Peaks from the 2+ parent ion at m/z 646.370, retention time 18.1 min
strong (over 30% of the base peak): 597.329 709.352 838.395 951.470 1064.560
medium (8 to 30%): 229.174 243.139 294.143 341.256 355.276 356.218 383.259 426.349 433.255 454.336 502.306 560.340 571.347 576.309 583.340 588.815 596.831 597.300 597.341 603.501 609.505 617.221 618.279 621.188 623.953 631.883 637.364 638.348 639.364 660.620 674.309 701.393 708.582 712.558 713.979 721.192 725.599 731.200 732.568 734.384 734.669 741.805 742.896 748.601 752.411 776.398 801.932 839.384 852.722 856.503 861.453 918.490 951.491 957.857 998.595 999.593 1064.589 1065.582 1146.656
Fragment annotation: 294.143 -> y2, 341.256 -> b3, 356.218 -> internal LIE, 454.336 -> b4, 596.831 -> y10²⁺, 637.364 -> precursor-H2O²⁺, 709.352 -> y6, 838.395 -> y7, 951.470 -> y8, 998.595 -> b9, 1064.560 -> y9
Proposed sequence: VKLIESKEAFQ - 99%
Mods: none
Formula: C59H98N14O18
Intensity explained: 32%
Backbone bonds with an ion: 6 of 10
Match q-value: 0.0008
Measured neutral mass: 1290.725 Da
Residues whose order the peaks leave open: S6-A9, F10-Q11

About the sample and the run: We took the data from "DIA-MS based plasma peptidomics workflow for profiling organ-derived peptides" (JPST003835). Organism(s): Mus musculus. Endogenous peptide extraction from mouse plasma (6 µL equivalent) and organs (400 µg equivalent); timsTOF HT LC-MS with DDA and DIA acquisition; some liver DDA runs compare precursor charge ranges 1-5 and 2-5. Conditions of this sample: material: liver; extract: endogenous peptide extract. Protease treatment was omitted before the peptides were measured. Analysis was carried out on timsTOF HT.